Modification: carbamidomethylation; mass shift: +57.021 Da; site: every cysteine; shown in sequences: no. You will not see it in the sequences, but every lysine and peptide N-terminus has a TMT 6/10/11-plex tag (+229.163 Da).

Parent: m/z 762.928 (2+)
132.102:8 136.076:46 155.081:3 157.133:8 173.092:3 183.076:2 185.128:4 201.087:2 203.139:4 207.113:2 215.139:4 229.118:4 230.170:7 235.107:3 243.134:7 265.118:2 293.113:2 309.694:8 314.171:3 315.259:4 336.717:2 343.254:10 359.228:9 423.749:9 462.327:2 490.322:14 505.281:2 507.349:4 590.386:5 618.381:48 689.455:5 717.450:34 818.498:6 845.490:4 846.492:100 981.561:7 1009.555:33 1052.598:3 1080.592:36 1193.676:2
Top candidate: LFQVEYAIEAI
Probability: 0.99
Modifications: only the fixed ones | Monoisotopic mass: 1523.8438 Da | Species: Homo sapiens | Precursor neutral mass: 1523.841 Da | Specificity: one end was not made by the enzyme
Fragment annotation: y1 = 132.102 | immonium Y = 136.076 | EA-CO internal = 173.092 | EA-H2O internal = 183.076 | y2-H2O = 185.128 | EA internal = 201.087 | y2 = 203.139 | YA-CO internal = 207.113 | IE-CO internal = 215.139 | VE internal = 229.118 | whole tag = 230.170 | YA internal = 235.107 | IE internal = 243.134 | EY-CO internal = 265.118 | EY internal = 293.113 | y3-H2O = 314.171 | a1 = 315.259 | b1 = 343.254 | a2 = 462.327 | b2 = 490.322 | a3 = 590.386 | b3 = 618.381 | a4 = 689.455 | b4 = 717.450 | a5 = 818.498 | b5 = 846.492 | a6 = 981.561 | b6 = 1009.555 | a7 = 1052.598 | b7 = 1080.592 | b8 = 1193.676

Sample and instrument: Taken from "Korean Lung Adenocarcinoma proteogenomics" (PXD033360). The material is from Homo sapiens. The proteins had been digested by trypsin. Fragmentation was carried out by HCD, with Q Exactive as the instrument.